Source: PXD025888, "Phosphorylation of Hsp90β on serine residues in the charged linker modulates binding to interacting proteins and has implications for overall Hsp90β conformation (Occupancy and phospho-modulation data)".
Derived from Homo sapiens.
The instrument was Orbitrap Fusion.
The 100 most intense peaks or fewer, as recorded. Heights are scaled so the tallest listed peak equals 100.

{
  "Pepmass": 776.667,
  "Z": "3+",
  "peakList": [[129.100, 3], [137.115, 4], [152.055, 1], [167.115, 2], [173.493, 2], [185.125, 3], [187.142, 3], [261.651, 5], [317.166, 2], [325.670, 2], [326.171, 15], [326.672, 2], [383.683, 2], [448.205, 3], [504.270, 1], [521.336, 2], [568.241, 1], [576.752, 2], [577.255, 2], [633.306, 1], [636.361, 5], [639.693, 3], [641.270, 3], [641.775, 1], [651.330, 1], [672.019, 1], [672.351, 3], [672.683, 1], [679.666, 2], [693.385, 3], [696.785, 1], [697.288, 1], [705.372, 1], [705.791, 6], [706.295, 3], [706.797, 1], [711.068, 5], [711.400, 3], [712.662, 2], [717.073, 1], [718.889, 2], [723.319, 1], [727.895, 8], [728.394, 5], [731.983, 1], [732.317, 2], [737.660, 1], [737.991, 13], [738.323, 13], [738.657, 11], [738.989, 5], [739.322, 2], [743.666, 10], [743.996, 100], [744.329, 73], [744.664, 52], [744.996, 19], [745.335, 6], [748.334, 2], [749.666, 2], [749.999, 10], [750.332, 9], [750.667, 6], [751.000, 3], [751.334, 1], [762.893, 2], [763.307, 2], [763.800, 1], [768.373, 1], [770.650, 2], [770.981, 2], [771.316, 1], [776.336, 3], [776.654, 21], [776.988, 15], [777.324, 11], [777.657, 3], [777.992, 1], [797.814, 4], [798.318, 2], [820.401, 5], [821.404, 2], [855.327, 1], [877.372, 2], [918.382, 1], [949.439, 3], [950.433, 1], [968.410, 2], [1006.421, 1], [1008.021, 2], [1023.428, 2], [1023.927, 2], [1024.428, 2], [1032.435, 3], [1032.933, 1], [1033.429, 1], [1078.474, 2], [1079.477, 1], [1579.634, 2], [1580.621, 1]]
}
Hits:
#1 R[+10.0083]QLLDS[+79.9663]DEEQEEDEGR[+10.0083]NR[+10.0083]: 0.99
PTMs: a heavy SILAC label on R1, phosphorylation on S6, a heavy SILAC label on R16 and a heavy SILAC label on R18
Elemental formula: C68[13C]18H141N18[15N]12O42P
Monoisotopic mass: 2326.9805 Da
Explained intensity: 69%
Protein's organism: Homo sapiens
Measured neutral mass: 2326.979 Da
Peak assignments:
y1-H2O 167.115
y1 185.125
y4(2+) 261.651
y5-H2O(2+) 317.166
y5(2+) 326.171
y5(2+) isotope 326.672
y6(2+) 383.683
y7(2+) 448.205
b4 521.336
y9-NH3(2+) 568.241
y9(2+) 576.752
y9(2+) isotope 577.255
b5 636.361
y10(2+) 641.270
y10(2+) isotope 641.775
y5 651.330
y11-H2O(2+) 696.785
y11-H2O(2+) isotope 697.288
y11(2+) 705.791
y11(2+) isotope 706.295
y11(2+) 2nd isotope 706.797
precursor-H3PO4(3+) 743.996
precursor-H3PO4(3+) isotope 744.329
precursor-H3PO4(3+) 2nd isotope 744.664
precursor-H3PO4(3+) 3rd isotope 744.996
y12(2+) 763.307
y12(2+) isotope 763.800
precursor-H2O(3+) 770.650
precursor-H2O(3+) isotope 770.981
precursor-H2O(3+) 2nd isotope 771.316
precursor(3+) 776.654
precursor(3+) isotope 776.988
precursor(3+) 2nd isotope 777.324
precursor(3+) 3rd isotope 777.657
y13-H3PO4(2+) 797.814
y13-H3PO4(2+) isotope 798.318
b7-H3PO4 820.401
b7-H3PO4 isotope 821.404
y14-H3PO4(2+) 855.327
b7 918.382
b8-H3PO4 949.439
b8-H3PO4 isotope 950.433
y16-H3PO4(2+) 968.410
y8-H2O 1006.421
b17-H3PO4(2+) 1023.428
b17-H3PO4(2+) isotope 1023.927
b17-H3PO4(2+) 2nd isotope 1024.428
y17-H3PO4(2+) 1032.435
y17-H3PO4(2+) isotope 1032.933
y17-H3PO4(2+) 2nd isotope 1033.429